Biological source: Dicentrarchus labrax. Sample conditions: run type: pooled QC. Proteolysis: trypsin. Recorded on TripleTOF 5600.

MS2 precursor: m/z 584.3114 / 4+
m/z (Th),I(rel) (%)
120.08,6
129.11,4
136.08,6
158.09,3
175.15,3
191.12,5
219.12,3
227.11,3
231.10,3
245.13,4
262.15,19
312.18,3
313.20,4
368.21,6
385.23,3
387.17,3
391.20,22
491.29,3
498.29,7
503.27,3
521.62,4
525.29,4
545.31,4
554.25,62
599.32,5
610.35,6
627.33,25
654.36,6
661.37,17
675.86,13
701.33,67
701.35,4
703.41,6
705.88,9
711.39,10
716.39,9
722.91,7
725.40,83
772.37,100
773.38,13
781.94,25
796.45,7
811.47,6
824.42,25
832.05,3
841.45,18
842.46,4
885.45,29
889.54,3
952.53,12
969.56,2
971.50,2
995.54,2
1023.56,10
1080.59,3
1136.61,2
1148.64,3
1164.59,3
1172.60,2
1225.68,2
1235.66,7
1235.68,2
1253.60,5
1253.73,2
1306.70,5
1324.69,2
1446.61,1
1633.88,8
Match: RLDLYYKATEPVIAFYESR (almost certain)
Molecular formula: C109H164N26O31
Matched intensity: 74%
Cleavages seen: 13 of 18
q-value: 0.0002
Organism: Dicentrarchus labrax
Precursor neutral mass: 2333.216 Da
Labelled peaks:
- imm. F, 120.08
- imm. Y, 136.08
- y1-NH3, 158.09
- internal-TE, 231.10
- y2-NH3, 245.13
- y2, 262.15
- b3, 385.23
- y3, 391.20
- b8-H2O(2+), 503.27
- b13(3+), 521.62
- b14(3+), 545.31
- y4, 554.25
- b10(2+), 627.33
- b5, 661.37
- b11(2+), 675.86
- y5, 701.33
- b12-H2O(2+), 716.39
- b12(2+), 725.40
- y6, 772.37
- b13(2+), 781.94
- b6, 824.42
- y7, 885.45
- b7, 952.53
- b8, 1023.56
- b10-H2O, 1235.66
- b14, 1633.88